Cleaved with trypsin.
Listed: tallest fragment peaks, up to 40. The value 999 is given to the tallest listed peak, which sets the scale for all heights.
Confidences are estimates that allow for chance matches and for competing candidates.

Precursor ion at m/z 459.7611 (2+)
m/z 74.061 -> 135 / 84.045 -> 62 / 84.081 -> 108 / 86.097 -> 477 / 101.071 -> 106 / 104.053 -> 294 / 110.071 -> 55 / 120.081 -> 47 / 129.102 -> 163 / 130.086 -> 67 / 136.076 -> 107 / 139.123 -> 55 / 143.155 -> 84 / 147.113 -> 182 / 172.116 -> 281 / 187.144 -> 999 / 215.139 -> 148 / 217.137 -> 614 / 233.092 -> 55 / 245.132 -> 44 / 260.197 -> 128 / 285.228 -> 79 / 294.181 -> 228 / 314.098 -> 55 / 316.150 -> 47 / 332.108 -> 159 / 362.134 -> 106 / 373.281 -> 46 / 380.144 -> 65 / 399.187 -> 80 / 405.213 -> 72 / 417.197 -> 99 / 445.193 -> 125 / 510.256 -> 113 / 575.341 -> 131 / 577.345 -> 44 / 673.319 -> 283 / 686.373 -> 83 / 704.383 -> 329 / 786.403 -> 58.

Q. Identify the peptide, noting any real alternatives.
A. TLESDIIK
Probability correct: 99%
Competing matches: -

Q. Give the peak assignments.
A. 187.144 [a2]; 86.097 [imm(L/I)]; 704.383 [y6]; 147.113 [y1]; 129.102 [y1-H2O]; 332.108 [internal ESD]; 215.139 [b2]; 74.061 [a1]; 575.341 [y5]; 260.197 [y2]; 445.193 [internal LESD]; 84.081 [imm(K-NH3)]; 686.373 [y6-H2O]; 130.086 [y1-NH3]; 84.045 [imm(E-H2O)]; 314.098 [internal ESD-H2O]; 316.150 [internal SDI]; 373.281 [y3]